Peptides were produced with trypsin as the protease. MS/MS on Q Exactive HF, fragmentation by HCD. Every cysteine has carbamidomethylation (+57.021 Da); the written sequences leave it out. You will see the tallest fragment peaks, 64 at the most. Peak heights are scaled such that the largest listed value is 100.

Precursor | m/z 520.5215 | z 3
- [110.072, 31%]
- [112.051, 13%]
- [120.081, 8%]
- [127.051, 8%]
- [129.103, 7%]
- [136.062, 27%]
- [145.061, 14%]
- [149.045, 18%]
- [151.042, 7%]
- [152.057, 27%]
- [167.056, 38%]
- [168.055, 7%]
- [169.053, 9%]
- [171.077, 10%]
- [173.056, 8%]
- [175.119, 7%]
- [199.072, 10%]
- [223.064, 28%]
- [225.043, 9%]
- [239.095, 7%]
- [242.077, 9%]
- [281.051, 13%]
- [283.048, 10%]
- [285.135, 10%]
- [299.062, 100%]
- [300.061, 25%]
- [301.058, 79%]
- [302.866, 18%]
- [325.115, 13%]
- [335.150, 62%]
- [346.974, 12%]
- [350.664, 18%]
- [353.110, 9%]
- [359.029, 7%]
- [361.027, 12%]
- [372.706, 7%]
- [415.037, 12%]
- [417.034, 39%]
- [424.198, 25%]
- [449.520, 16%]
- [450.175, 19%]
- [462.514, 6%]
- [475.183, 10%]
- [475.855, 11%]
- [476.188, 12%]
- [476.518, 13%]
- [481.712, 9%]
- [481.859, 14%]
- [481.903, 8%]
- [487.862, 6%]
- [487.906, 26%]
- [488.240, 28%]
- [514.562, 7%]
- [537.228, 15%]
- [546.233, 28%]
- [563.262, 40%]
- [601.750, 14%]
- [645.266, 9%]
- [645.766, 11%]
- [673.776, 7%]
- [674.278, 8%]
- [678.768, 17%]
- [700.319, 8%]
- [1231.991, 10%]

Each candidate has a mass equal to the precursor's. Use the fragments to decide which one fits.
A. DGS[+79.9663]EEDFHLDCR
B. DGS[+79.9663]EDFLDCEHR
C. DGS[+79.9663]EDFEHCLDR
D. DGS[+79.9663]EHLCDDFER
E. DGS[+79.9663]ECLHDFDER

A
Matching the b and y ions to the spectrum gives 10 for A, 3 for B, 6 for C, 3 for D and 3 for E.

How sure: high, 99%
Ion assignments: y2 at 335.150 | y4 at 563.262 | immonium H at 110.072 | y8^2+ at 546.233 | y6^2+ at 424.198 | y3 at 450.175 | y5^2+ at 350.664 | y8-H2O^2+ at 537.228 | a2 at 145.061 | y9-H2O^2+ at 601.750 | y10-H3PO4^2+ isotope at 645.766 | y10-H3PO4^2+ at 645.266 | y7^2+ at 481.712 | b3-H3PO4 at 242.077 | immonium F at 120.081 | b2 at 173.056 | y5 at 700.319 | y11-H3PO4^2+ isotope at 674.278 | y1 at 175.119 | y11-H3PO4^2+ at 673.776 | precursor-H3PO4^3+ at 487.862